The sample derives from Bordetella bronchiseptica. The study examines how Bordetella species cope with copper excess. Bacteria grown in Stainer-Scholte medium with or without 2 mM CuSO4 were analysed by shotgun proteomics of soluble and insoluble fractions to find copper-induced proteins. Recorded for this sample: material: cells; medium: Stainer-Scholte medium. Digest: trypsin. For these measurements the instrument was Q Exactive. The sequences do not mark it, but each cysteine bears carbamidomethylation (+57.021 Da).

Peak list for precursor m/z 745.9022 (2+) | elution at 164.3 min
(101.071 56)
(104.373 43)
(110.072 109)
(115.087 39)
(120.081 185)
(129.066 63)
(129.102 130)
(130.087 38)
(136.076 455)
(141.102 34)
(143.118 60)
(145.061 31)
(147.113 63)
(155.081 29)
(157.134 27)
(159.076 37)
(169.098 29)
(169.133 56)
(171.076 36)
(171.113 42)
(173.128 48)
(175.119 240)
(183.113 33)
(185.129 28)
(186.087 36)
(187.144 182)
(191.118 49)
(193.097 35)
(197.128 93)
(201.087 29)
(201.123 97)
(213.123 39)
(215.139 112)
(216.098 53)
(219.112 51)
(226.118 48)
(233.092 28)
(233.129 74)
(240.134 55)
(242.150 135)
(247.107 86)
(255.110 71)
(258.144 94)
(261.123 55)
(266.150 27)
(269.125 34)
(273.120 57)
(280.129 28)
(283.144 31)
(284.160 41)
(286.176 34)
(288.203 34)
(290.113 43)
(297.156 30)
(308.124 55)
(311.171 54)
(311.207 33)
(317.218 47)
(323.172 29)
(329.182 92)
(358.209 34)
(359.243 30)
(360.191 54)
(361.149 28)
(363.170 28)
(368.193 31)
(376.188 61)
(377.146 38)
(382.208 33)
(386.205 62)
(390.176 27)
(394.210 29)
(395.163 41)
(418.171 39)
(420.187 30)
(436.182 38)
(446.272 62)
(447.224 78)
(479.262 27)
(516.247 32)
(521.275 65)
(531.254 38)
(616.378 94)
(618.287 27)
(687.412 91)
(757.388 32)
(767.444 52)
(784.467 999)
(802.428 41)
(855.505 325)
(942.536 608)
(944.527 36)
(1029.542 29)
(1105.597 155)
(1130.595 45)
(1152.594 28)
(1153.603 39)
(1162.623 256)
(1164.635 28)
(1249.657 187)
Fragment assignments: a2 = 101.071; b2 = 129.066; Y immonium = 136.076; internal AP-CO = 141.102; internal GL-CO = 143.118; internal SG = 145.061; internal AL-CO = 157.134; internal SA = 159.076; internal AP = 169.098; internal GL = 171.113; internal LS-CO = 173.128; y1 = 175.119; internal LS-H2O = 183.113; internal AL = 185.129; internal LS = 201.123; internal PAG = 226.118; internal APA = 240.134; b3 = 242.150; internal GLS = 258.144; y2 = 288.203; internal SGY-H2O = 290.113; internal APAG = 297.156; internal SGY = 308.124; b4-H2O = 311.171; b4 = 329.182; a5 = 358.209; y3 = 359.243; b5-H2O = 368.193; b5 = 386.205; y4 = 446.272; b6-H2O = 531.254; y6 = 616.378; b7-H2O = 618.287; y7 = 687.412; y8-NH3 = 767.444; y8 = 784.467; y9 = 855.505; y10 = 942.536; y11 = 1105.597; y12 = 1162.623; y13 = 1249.657
Likeliest peptide: AGLSGYSAPAGLSALR (high, 99%)
Modifications: none
Molecular formula: C65H107N19O21
Theoretical neutral mass: 1489.7889 Da
Error: +0.6 ppm
Bonds covered: 13 of 15
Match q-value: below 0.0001
Protein: Aminotransferase (L490_1143, A0ABR4R914)
Order not shown by the fragments: A1-G2, G11-L12